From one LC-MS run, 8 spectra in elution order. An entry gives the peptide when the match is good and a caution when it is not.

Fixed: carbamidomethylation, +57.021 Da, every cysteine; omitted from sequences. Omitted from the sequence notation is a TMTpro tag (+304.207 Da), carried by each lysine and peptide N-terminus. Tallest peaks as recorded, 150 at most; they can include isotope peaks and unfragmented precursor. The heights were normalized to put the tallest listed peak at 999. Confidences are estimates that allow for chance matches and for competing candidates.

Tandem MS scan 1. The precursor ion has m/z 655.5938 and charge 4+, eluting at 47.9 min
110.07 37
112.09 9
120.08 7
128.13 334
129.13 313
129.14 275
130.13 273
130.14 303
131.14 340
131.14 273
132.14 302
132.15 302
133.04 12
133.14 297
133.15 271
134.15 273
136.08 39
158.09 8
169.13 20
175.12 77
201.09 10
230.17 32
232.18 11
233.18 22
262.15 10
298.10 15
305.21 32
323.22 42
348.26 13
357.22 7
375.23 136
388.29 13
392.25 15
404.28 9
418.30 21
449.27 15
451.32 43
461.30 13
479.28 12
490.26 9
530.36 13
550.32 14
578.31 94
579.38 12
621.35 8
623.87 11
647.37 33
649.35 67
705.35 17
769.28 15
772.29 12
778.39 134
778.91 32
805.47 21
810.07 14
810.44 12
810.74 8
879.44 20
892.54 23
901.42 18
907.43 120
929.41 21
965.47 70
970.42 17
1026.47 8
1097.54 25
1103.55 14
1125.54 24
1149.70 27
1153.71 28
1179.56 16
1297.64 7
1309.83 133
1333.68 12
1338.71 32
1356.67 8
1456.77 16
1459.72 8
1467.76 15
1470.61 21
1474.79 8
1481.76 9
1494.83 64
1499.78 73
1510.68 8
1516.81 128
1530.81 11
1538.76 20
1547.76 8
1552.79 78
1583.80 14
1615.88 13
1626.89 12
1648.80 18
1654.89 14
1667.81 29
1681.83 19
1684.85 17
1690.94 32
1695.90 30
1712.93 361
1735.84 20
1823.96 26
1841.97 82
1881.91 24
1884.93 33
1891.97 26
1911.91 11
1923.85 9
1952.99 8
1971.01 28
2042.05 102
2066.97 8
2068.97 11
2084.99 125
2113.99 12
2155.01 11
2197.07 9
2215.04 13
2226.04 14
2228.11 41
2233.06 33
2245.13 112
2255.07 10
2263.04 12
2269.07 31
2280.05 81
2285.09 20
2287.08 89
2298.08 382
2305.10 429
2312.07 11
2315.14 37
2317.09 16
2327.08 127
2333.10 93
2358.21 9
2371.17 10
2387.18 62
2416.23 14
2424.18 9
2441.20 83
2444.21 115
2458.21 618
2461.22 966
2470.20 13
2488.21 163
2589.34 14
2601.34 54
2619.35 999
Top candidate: SGEAEEPVPKPYSQDLSR + a sodium ion in place of a proton (+21.982 Da) (site open) (confidence 0.90)
Taxon: Rattus norvegicus
Fragment annotation: y1 +R (175.12) | y2 +S (262.15) | y3 +L (375.23) | y4 +D (490.26) | y6 +SQ (705.35) | y8 +PY (965.47) | y10 +PK (1494.83) | y12 +PV (1690.94) | y13 +E(na) (1841.97) | y14 +E (1971.01) | y15 +A (2042.05) | y17 +GE (2228.11) | b1 +S (392.25) | b2 +G (449.27) | b3 +E (578.31) | b4 +A (649.35) | b5 +E (778.39) | b6 +E(na) (929.41) | b7 +P (1026.47) | b8 +V (1125.54) | b10 +PK (1654.89) | b15 (2245.13) | b16 +L (2358.21) | y1-NH3 (158.09) | y3-H2O (357.22) | y13-H2O (1823.96) | y14-H2O (1952.99) | a3 (550.32) | a4 (621.35) | a6 (901.42) | a8 (1097.54) | a10 (1626.89) | parent (2619.35) | R-NH3 immonium (112.09) | Y immonium (136.08) | whole tag (305.21) | reporter ion (128.13) | reporter ion (129.13) | reporter ion (129.14) | reporter ion (130.13) | reporter ion (130.14) | reporter ion (131.14) | reporter ion (131.14) | reporter ion (132.14) | reporter ion (132.15) | reporter ion (133.14) | reporter ion (133.15) | reporter ion (134.15)

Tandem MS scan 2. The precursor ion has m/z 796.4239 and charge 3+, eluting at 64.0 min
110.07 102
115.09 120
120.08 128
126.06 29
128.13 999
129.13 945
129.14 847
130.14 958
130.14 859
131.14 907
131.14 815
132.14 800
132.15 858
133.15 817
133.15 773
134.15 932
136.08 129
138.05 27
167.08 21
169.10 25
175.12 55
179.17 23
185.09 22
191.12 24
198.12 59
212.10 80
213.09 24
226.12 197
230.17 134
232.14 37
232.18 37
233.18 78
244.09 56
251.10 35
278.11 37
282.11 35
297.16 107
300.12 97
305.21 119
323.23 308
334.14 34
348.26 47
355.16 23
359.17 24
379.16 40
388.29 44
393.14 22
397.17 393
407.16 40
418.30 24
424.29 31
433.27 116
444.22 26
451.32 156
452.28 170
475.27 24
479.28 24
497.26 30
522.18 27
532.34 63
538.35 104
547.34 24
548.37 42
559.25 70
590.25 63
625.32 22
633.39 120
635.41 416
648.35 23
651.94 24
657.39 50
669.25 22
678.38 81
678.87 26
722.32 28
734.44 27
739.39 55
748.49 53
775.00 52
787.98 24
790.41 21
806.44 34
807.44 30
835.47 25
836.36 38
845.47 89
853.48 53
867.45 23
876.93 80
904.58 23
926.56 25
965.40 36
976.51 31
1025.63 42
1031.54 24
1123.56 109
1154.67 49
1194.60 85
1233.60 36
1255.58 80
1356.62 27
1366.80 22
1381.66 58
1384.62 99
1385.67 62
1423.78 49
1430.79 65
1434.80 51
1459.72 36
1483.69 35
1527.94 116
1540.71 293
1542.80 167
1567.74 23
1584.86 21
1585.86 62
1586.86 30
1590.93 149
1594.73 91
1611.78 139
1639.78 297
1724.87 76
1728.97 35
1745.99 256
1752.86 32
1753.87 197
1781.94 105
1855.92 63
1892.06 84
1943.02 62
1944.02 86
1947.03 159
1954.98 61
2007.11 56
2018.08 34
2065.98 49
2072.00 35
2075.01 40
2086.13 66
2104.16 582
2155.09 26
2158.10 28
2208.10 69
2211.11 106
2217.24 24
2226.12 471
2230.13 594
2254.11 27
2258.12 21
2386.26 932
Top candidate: QVTPDGESDEVGVIPSK plus a sodium ion in place of a proton (+21.982 Da), site not determined (confidence 0.90)
Fragment annotation: y1 +K (451.32) | y2 +S (538.35) | y3 +P (635.41) | y4 +I (748.49) | y6 +GV (904.58) | y8 +E(na)V (1154.67) | y10^2+ +SD (678.87) | y12 +GE (1542.80) | y15 +TPD (1855.92) | y16 +V (1954.98) | b1 +Q (433.27) | b2 +V (532.34) | b3 +T (633.39) | b5 +PD (845.47) | b7 +GE (1031.54) | b9 +SD (1233.60) | b10 +E(na) (1384.62) | b11 +V (1483.69) | b12 +G (1540.71) | b13 +V (1639.78) | b14 +I (1752.86) | a10 (1356.62) | a13 (1611.78) | a14 (1724.87) | parent-H2O^3+ (790.41) | whole tag (305.21) | reporter ion (128.13) | reporter ion (129.13) | reporter ion (129.14) | reporter ion (130.14) | reporter ion (130.14) | reporter ion (131.14) | reporter ion (131.14) | reporter ion (132.14) | reporter ion (132.15) | reporter ion (133.15) | reporter ion (133.15) | reporter ion (134.15)

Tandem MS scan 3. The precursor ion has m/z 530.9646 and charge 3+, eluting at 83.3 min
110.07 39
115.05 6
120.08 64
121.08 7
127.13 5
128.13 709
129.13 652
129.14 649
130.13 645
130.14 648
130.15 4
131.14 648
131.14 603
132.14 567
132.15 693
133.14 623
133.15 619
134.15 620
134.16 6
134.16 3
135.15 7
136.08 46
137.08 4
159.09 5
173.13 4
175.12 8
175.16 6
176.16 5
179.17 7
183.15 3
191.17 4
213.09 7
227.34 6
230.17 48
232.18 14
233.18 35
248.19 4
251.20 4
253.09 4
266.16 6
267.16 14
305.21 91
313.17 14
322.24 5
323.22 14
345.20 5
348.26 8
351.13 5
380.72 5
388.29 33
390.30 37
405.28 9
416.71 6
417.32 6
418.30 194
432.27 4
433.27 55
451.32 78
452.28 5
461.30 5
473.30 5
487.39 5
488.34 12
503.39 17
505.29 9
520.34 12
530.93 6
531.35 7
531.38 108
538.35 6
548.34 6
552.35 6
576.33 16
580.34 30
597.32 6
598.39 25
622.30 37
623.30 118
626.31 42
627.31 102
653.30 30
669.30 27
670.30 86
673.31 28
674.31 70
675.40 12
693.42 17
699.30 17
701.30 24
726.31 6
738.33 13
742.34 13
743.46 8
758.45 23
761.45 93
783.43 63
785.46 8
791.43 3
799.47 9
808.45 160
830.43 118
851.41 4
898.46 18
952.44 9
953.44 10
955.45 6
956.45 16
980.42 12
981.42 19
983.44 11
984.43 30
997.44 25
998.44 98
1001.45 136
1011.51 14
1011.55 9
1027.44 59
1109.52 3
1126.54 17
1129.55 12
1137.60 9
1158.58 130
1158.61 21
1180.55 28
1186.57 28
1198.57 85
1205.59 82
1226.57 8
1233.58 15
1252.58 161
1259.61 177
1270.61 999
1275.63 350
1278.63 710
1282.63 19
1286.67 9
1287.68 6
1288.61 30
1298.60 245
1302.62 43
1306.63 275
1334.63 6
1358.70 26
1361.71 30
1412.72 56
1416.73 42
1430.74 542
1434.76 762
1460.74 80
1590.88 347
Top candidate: QFLDYFK with a sodium ion in place of a proton (+21.982 Da) (unlocalised) (confidence 0.40)
Fragment annotation: y1 +K (451.32) | y2 +F (598.39) | y3 +Y (761.45) | y4 +D(na) (898.46) | y5 +L (1011.55) | y6 +F (1158.61) | b1 +Q (433.27) | b2 +F (580.34) | b3 +L (693.42) | b4 +D(na) (830.43) | a1 (405.28) | a2 (552.35) | parent (1590.88) | F immonium (120.08) | Y immonium (136.08) | whole tag (305.21) | reporter ion (127.13) | reporter ion (128.13) | reporter ion (129.13) | reporter ion (129.14) | reporter ion (130.13) | reporter ion (130.14) | reporter ion (131.14) | reporter ion (131.14) | reporter ion (132.14) | reporter ion (132.15) | reporter ion (133.14) | reporter ion (133.15) | reporter ion (134.15) | reporter ion (134.16) | reporter ion (134.16) | reporter ion (135.15) | F immonium 13C (121.08) | Y immonium 13C (137.08)

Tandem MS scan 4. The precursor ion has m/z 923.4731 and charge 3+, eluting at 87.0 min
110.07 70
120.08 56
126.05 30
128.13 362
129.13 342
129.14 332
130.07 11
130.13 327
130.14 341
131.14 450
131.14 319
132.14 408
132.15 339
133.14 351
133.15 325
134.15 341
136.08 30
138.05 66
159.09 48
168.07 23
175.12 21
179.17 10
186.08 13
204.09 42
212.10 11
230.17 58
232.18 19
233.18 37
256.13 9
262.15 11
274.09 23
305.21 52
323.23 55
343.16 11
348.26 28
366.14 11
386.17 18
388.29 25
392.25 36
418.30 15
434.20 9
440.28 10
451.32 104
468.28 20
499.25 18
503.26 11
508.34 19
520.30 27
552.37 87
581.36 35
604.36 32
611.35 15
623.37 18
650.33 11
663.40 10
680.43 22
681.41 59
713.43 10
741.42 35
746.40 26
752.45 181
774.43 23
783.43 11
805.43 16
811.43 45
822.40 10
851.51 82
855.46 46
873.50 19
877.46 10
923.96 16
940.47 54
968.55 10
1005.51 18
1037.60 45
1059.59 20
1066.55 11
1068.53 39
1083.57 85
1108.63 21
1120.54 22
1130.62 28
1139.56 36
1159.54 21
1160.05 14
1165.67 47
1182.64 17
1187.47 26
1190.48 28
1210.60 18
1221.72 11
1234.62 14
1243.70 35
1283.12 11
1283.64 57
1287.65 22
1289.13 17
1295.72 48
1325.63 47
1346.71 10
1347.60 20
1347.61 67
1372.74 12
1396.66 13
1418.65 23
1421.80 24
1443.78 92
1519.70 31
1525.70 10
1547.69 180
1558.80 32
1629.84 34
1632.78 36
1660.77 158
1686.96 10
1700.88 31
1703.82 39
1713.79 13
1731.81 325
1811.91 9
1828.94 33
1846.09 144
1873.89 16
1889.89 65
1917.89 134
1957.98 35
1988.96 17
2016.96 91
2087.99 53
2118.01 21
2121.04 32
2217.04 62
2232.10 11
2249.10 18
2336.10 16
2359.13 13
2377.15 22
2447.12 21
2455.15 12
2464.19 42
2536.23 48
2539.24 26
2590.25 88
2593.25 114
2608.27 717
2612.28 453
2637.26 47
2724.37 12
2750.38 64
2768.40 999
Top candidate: SQQYEQAADAELAWVAETK with a sodium ion in place of a proton (+21.982 Da) (unlocalised) (confidence 0.90)
Taxon: Rattus norvegicus
Fragment annotation: y1 +K (451.32) | y2 +T (552.37) | y3 +E (681.41) | y4 +A (752.45) | y5 +V (851.51) | y6 +W (1037.60) | y7 +A (1108.63) | y8 +L (1221.72) | y9 +E(na) (1372.74) | y10 +A (1443.78) | y11 +D (1558.80) | y12 +A (1629.84) | y13 +A (1700.88) | y14 +Q (1828.94) | y15 +E (1957.98) | y16 +Y (2121.04) | y17 +Q (2249.10) | y18 +Q (2377.15) | b1 +S (392.25) | b2 +Q (520.30) | b4 +QY (811.43) | b5 +E (940.47) | b6 +Q (1068.53) | b7 +A (1139.56) | b8 +A (1210.60) | b9 +D (1325.63) | b10 +A (1396.66) | b11 +E(na) (1547.69) | b12 +L (1660.77) | b13 +A (1731.81) | b14 +W (1917.89) | b15 +V (2016.96) | b16 +A (2087.99) | b17 +E (2217.04) | y3-H2O (663.40) | y14-NH3 (1811.91) | b13-H2O (1713.79) | a4 (783.43) | a11 (1519.70) | a12 (1632.78) | a13 (1703.82) | a14 (1889.89) | a15 (1988.96) | parent (2768.40) | QAAD internal (386.17) | Y immonium (136.08) | W immonium (159.09) | whole tag (305.21) | reporter ion (128.13) | reporter ion (129.13) | reporter ion (129.14) | reporter ion (130.13) | reporter ion (130.14) | reporter ion (131.14) | reporter ion (131.14) | reporter ion (132.14) | reporter ion (132.15) | reporter ion (133.14) | reporter ion (133.15) | reporter ion (134.15)

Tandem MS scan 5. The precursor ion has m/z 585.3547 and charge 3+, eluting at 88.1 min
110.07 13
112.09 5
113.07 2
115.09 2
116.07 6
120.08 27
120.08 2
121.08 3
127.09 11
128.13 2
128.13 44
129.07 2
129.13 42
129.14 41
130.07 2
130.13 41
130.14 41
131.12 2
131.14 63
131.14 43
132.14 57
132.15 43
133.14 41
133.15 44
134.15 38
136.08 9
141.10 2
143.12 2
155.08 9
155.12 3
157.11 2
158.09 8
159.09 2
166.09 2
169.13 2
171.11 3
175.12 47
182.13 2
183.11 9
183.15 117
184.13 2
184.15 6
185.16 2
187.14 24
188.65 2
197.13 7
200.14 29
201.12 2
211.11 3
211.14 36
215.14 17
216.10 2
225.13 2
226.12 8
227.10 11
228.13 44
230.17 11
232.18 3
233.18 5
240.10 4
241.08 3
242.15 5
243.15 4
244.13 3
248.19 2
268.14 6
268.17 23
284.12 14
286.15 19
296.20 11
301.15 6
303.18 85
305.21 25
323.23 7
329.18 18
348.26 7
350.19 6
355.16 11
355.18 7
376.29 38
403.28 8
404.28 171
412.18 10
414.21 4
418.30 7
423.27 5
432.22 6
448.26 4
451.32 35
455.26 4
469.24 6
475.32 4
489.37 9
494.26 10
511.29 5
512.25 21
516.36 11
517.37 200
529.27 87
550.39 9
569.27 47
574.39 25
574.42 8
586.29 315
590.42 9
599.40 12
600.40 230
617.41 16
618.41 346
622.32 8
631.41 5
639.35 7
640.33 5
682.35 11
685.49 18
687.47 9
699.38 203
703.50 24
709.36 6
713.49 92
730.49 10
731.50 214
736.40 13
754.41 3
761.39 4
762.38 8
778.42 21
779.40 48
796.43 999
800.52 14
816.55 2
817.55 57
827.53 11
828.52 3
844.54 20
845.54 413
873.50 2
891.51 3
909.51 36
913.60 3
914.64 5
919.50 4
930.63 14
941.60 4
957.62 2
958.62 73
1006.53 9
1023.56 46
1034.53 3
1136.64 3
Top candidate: VITLNLPLGPEQR (confidence 0.99)
PTMs: only the fixed ones; Taxon: Rattus norvegicus; Residues whose order the peaks leave open: L8-G9
Fragment annotation: y1 +R (175.12) | y2 +Q (303.18) | y3 +E (432.22) | y4 +P (529.27) | y6 +LG (699.38) | y6^2+ (350.19) | y7 +P (796.43) | y8 +L (909.51) | y8^2+ (455.26) | y9 +N (1023.56) | y10 +L (1136.64) | b1 +V (404.28) | b2 +I (517.37) | b3 +T (618.41) | b4 +L (731.50) | b5 +N (845.54) | b6 +L (958.62) | y1-H2O (157.11) | y1-NH3 (158.09) | y2-NH3 (286.15) | y3-H2O (414.21) | y4-NH3 (512.25) | y5-NH3 (569.27) | y6-NH3 (682.35) | y7-H2O (778.42) | y7-NH3 (779.40) | y8-H2O (891.51) | y9-NH3 (1006.53) | b3-H2O (600.40) | b4-H2O (713.49) | b5-H2O (827.53) | b5-NH3 (828.52) | b6-NH3 (941.60) | a1 (376.29) | a2 (489.37) | a3 (590.42) | a4 (703.50) | a5 (817.55) | a6 (930.63) | GP-CO internal (127.09) | LG-CO internal (143.12) | GP internal (155.08) | LG internal (171.11) | LP-CO internal (183.15) | IT-CO internal (187.14) | IT-H2O internal (197.13) | LN-CO internal (200.14) | LP internal (211.14) | IT internal (215.14) | PE internal (227.10) | LN internal (228.13) | PLG internal (268.17) | GPE internal (284.12) | TLN internal (329.18) | PEQ internal (355.16) | GPEQ internal (412.18) | PLGPE internal (494.26) | PLGPEQ internal (622.32) | R-NH3 immonium (112.09) | whole tag (305.21) | reporter ion (128.13) | reporter ion (128.13) | reporter ion (129.13) | reporter ion (129.14) | reporter ion (130.13) | reporter ion (130.14) | reporter ion (131.14) | reporter ion (131.14) | reporter ion (132.14) | reporter ion (132.15) | reporter ion (133.14) | reporter ion (133.15) | reporter ion (134.15) | LP-CO internal 13C (184.15)

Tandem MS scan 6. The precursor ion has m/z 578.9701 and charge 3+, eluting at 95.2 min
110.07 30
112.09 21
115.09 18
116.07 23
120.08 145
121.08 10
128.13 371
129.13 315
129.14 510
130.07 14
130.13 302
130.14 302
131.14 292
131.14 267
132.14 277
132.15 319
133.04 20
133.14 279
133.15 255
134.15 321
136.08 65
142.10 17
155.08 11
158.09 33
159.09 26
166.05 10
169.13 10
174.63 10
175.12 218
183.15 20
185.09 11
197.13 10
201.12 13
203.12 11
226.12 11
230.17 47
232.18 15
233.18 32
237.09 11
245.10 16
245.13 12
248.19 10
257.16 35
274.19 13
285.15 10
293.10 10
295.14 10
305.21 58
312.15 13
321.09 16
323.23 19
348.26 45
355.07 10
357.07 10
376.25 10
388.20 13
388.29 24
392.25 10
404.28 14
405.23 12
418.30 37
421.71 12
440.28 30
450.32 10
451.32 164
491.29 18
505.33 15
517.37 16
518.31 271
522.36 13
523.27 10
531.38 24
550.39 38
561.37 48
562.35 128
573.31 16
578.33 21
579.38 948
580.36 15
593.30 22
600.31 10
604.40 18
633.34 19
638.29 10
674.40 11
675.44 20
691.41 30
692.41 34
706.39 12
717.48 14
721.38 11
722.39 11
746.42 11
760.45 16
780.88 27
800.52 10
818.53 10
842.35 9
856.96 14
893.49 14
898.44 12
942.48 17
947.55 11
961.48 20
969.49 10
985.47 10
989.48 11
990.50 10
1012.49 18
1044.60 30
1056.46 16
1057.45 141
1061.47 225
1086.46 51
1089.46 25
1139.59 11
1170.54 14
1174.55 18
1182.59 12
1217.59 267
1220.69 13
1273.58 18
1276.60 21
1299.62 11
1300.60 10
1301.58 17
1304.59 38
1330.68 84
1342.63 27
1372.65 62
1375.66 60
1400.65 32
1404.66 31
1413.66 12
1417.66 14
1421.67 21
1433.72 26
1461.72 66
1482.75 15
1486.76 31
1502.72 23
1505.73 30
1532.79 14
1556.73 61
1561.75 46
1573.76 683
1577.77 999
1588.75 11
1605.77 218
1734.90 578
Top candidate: no peptide assigned

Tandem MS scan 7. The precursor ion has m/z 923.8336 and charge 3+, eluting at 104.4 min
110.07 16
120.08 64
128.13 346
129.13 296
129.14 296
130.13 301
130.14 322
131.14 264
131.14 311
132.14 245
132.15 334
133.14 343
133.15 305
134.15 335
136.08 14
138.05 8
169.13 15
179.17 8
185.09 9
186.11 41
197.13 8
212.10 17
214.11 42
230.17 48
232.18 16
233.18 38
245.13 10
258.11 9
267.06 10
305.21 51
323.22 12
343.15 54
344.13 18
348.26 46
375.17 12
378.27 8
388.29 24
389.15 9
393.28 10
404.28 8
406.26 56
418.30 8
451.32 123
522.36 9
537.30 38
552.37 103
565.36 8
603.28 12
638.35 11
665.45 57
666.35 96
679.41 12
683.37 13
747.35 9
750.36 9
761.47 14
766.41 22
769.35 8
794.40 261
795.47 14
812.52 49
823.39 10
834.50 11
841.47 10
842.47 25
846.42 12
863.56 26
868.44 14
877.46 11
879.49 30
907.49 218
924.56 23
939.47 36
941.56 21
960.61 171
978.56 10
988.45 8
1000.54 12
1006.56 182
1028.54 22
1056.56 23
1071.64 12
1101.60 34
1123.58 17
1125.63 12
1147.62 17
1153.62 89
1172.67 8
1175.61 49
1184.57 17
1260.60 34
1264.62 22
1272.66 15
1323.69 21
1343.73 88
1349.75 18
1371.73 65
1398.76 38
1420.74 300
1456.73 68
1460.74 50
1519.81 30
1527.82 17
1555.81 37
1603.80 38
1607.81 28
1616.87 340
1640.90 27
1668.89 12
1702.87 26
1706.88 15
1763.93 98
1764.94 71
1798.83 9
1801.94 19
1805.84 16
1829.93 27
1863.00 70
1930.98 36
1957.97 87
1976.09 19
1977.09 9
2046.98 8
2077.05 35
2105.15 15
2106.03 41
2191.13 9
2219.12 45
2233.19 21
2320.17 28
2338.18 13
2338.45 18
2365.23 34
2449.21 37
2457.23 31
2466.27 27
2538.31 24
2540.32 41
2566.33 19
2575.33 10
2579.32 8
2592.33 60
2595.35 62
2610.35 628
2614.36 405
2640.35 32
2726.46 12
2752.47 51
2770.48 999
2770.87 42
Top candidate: no reliable match

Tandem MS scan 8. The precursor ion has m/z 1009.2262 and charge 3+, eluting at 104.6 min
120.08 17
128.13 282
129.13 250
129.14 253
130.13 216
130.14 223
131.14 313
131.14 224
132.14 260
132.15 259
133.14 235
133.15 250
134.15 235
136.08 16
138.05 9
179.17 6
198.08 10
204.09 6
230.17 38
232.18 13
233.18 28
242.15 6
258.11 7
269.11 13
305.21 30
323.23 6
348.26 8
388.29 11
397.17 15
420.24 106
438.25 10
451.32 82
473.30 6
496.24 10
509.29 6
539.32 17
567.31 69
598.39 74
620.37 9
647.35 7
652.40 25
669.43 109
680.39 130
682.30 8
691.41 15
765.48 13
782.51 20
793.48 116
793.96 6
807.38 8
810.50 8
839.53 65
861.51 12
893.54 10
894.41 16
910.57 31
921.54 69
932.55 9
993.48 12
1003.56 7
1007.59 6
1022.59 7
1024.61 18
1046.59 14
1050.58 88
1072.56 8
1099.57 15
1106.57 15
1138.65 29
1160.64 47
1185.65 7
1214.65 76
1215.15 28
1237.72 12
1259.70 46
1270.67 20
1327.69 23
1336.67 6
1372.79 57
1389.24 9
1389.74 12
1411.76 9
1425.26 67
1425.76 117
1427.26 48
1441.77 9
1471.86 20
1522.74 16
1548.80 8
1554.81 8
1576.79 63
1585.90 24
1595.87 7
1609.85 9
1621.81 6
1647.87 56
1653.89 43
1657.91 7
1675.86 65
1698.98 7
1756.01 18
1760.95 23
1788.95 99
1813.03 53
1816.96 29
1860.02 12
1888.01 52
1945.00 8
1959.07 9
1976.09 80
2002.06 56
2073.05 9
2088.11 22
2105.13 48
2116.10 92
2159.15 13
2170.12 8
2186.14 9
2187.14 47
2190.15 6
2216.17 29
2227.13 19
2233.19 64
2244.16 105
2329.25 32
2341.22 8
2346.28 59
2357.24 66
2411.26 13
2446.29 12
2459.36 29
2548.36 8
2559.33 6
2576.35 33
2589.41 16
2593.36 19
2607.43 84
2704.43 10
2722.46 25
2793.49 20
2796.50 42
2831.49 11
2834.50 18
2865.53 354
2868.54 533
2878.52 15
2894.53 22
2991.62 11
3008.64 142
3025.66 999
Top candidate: none found

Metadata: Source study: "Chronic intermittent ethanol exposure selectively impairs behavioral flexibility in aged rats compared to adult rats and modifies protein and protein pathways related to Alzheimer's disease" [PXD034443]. The sample derives from Rattus norvegicus. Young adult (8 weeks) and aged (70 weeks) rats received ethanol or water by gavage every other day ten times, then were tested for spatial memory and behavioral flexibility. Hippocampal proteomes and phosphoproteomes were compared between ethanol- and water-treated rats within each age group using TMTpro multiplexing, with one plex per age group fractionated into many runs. The sample: material: hippocampus; time: aged (70 weeks old at start); tmt mix: ethanol gavage and water gavage rats; fraction: 16. Digestion of the proteins employed trypsin. Analysis was carried out on Q Exactive HF.